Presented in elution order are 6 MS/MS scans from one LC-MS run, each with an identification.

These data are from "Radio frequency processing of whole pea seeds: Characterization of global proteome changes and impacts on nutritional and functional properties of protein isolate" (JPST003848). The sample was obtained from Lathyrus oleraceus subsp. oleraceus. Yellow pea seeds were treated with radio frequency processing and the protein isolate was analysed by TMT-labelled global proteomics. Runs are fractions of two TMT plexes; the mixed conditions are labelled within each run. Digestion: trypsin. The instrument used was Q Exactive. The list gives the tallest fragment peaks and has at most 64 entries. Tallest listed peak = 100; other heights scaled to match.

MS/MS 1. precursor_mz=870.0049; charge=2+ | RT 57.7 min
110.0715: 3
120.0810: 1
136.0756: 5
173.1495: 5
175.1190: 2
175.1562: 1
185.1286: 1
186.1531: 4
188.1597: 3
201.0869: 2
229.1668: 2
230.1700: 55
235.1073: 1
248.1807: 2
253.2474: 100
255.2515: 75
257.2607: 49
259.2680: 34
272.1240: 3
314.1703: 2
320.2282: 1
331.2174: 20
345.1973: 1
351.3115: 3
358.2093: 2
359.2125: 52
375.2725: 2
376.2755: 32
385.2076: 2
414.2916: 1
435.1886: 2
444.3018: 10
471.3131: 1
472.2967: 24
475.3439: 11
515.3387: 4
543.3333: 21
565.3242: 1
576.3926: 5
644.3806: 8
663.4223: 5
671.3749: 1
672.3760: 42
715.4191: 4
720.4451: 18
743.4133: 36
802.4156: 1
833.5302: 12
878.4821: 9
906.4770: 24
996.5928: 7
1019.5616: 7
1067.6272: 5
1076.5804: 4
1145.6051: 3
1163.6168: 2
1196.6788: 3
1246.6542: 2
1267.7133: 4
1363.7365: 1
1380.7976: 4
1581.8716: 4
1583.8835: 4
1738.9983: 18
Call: (tmt)-EIAEAYLGSTVK(tmt)
Estimated confidence: 99%
Modifications: a TMT 6/10/11-plex tag on the N-terminus and a TMT 6/10/11-plex tag on K12
Residues whose order the peaks leave open: none
Matched peaks:
y1: 376.2755
y2: 475.3439
y3: 576.3926
y4: 663.4223
y5: 720.4451
y6: 833.5302
y7: 996.5928
y8: 1067.6272
y9: 1196.6788
y10: 1267.7133
y11: 1380.7976
b1: 359.2125
b2: 472.2967
b3: 543.3333
b4: 672.3760
b5: 743.4133
b6: 906.4770
b7: 1019.5616
b8: 1076.5804
b9: 1163.6168
b11: 1363.7365
b9-H2O: 1145.6051
b10-H2O: 1246.6542
a1: 331.2174
a2: 444.3018
a3: 515.3387
a4: 644.3806
a5: 715.4191
a6: 878.4821
p: 1738.9983
internal IA: 185.1286
internal AE: 201.0869
internal AY: 235.1073
internal AEA: 272.1240
internal IAE: 314.1703
internal IAEA: 385.2076
internal AEAY: 435.1886
Y immonium: 136.0756
cleaved tag: 230.1700

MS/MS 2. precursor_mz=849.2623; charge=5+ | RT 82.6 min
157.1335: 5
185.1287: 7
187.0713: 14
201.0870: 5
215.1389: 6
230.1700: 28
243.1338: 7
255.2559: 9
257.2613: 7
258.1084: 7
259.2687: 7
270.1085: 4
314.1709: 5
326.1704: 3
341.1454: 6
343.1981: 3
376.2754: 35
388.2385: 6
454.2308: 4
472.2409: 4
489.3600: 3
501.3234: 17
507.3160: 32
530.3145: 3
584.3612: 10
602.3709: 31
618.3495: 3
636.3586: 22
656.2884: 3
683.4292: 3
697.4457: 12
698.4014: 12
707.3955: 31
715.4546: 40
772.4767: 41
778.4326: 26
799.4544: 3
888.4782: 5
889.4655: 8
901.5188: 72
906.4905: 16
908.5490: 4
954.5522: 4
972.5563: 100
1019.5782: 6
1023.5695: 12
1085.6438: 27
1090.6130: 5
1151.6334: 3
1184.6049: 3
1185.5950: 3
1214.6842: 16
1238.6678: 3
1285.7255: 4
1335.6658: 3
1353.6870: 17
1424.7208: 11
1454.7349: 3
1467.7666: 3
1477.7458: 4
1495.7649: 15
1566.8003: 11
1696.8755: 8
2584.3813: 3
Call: (tmt)-SAITIGEALEASALTPAGDK(tmt)PLDQSDAAAIQAAEMK(tmt)
Estimated confidence: 99%
Modifications: a TMT 6/10/11-plex tag on the N-terminus, a TMT 6/10/11-plex tag on K20 and a TMT 6/10/11-plex tag on K36
Residues whose order the peaks leave open: S1-A2, S12-A28
Matched peaks:
y1: 376.2754
y2: 507.3160
y3: 636.3586
y4: 707.3955
y5: 778.4326
y6: 906.4905
y7: 1019.5782
y8: 1090.6130
b2: 388.2385
b3: 501.3234
b4: 602.3709
b5: 715.4546
b6: 772.4767
b7: 901.5188
b8: 972.5563
b9: 1085.6438
b10: 1214.6842
b11: 1285.7255
y3-H2O: 618.3495
y6-H2O: 888.4782
y6-NH3: 889.4655
b4-H2O: 584.3612
b5-H2O: 697.4457
b8-H2O: 954.5522
internal AI-CO: 157.1335
internal AI: 185.1287
internal GE: 187.0713
internal EA: 201.0870
internal IT: 215.1389
internal LE: 243.1338
internal GEA: 258.1084
internal EAL: 314.1709
internal PLD: 326.1704
internal PAGD: 341.1454
internal ASAL: 343.1981
internal PLDQ: 454.2308
internal GDK(tmt): 530.3145
internal PLDQSD: 656.2884
internal DK(tmt)PL: 683.4292
internal PAGDK(tmt): 698.4014
cleaved tag: 230.1700

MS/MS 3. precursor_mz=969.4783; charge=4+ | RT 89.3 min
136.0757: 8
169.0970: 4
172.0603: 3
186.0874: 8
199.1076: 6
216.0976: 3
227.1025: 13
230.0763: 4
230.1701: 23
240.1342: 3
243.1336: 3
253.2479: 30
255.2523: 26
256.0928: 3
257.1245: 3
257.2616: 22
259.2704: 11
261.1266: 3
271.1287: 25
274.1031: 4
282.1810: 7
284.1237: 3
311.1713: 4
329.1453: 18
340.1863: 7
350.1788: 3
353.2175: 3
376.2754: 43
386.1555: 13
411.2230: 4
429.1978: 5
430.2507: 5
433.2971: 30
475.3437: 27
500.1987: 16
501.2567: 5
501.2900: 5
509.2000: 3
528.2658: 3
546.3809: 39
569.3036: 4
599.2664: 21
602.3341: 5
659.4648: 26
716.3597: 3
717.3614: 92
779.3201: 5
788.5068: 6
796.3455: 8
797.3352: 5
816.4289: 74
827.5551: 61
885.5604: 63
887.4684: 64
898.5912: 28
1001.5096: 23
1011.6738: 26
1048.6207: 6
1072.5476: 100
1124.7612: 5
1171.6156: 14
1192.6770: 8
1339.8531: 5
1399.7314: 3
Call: [+229.1629]-AEATDVANAVLDGTDC[+45.9877]VM[+15.9949]LSGESAAGSYPELAVK[+229.1629]
Estimated confidence: 90%
Matched peaks:
y1: 376.2754
y2: 475.3437
y3: 546.3809
y4: 659.4648
y5: 788.5068
y6: 885.5604
y7: 1048.6207
y9: 1192.6770
b2: 430.2507
b3: 501.2900
b4: 602.3341
b5: 717.3614
b6: 816.4289
b7: 887.4684
b8: 1001.5096
b9: 1072.5476
b10: 1171.6156
b12: 1399.7314
internal AN: 186.0874
internal PE-CO: 199.1076
internal AGS: 216.0976
internal PE: 227.1025
internal EL: 243.1336
internal DGT-H2O: 256.0928
internal ANA: 257.1245
internal M[+15.9949]L: 261.1266
internal DGT: 274.1031
internal PEL: 340.1863
internal PELA: 411.2230
Y immonium: 136.0757
cleaved tag: 230.1701

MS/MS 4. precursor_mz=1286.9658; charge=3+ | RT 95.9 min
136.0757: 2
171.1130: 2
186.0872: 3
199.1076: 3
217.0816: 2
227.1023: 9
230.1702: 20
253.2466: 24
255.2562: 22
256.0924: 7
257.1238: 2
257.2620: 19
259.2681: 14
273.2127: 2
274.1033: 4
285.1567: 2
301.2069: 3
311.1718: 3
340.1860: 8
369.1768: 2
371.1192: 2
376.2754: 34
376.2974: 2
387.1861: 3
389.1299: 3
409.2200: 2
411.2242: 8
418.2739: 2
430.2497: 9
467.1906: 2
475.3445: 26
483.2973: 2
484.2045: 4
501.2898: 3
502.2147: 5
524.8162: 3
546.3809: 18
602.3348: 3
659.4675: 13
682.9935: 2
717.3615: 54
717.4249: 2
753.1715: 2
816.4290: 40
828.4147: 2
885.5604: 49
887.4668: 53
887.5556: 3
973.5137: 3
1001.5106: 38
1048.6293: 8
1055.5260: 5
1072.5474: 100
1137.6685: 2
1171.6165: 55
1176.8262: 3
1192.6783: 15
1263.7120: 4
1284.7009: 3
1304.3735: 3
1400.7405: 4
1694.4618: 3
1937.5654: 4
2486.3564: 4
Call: [+229.1629]-AEATDVANAVLDGTDC[+45.9877]VMLSGESAAGSYPELAVK[+229.1629]
Estimated confidence: 90%
Matched peaks:
y1: 376.2754
y2: 475.3445
y3: 546.3809
y4: 659.4675
y6: 885.5604
y7: 1048.6293
y7++: 524.8162
y9: 1192.6783
y10: 1263.7120
b1: 301.2069
b2: 430.2497
b3: 501.2898
b4: 602.3348
b5: 717.3615
b6: 816.4290
b7: 887.4668
b8: 1001.5106
b9: 1072.5474
b10: 1171.6165
b11: 1284.7009
b9-NH3: 1055.5260
a1: 273.2127
a8: 973.5137
internal VA: 171.1130
internal AN: 186.0872
internal PE-CO: 199.1076
internal TD: 217.0816
internal PE: 227.1023
internal DGT-H2O: 256.0924
internal ANA: 257.1238
internal DGT: 274.1033
internal VAN: 285.1567
internal PEL: 340.1860
internal ATDV: 387.1861
internal DGTD: 389.1299
internal PELA: 411.2242
Y immonium: 136.0757
cleaved tag: 230.1702

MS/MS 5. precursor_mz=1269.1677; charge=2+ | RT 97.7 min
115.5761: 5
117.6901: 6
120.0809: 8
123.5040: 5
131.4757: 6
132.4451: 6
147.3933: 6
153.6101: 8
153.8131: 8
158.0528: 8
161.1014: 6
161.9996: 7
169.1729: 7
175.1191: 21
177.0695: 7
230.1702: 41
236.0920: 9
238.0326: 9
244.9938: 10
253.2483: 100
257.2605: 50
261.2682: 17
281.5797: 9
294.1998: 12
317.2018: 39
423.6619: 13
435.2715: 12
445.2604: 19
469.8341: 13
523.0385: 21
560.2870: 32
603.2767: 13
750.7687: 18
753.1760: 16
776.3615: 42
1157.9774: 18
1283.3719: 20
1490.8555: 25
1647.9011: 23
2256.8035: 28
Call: (tmt)-SQDSEVGDGTTTVVLLAAEFLR
Estimated confidence: 90%
Modifications: a TMT 6/10/11-plex tag on the N-terminus
Residues whose order the peaks leave open: S4-E5, V6-D8, G9-E19, F20-L21
Matched peaks:
y1: 175.1191
y3: 435.2715
y14: 1490.8555
b1: 317.2018
b2: 445.2604
b3: 560.2870
b5: 776.3615
F immonium: 120.0809
cleaved tag: 230.1702

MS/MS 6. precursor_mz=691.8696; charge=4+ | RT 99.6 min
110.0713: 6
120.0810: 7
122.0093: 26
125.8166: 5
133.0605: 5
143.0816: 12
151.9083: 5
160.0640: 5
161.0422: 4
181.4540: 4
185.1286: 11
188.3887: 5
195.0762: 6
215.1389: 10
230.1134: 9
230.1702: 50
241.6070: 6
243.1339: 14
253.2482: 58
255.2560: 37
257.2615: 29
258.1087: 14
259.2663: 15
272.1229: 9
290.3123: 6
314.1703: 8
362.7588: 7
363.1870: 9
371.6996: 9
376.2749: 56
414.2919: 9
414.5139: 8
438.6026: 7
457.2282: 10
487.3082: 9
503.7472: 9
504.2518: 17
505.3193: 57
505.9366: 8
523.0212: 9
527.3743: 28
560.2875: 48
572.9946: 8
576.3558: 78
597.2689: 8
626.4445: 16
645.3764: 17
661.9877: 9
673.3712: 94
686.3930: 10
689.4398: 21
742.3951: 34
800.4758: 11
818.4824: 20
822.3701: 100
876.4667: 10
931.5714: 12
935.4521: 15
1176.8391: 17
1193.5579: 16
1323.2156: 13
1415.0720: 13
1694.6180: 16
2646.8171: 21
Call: [+229.1629]-ESNLC[+45.9877]LAADVGTAAELLEIAEK[+229.1629]
Estimated confidence: 90%
Matched peaks:
y1: 376.2749
y2: 505.3193
y3: 576.3558
y4: 689.4398
y5: 818.4824
y6: 931.5714
b3: 560.2875
b4: 673.3712
b5: 822.3701
b6: 935.4521
y2-H2O: 487.3082
y5-H2O: 800.4758
a4: 645.3764
internal AA: 143.0816
internal LA: 185.1286
internal EL-CO: 215.1389
internal GTA: 230.1134
internal EL: 243.1339
internal AAD: 258.1087
internal DVG: 272.1229
internal AEL: 314.1703
cleaved tag: 230.1702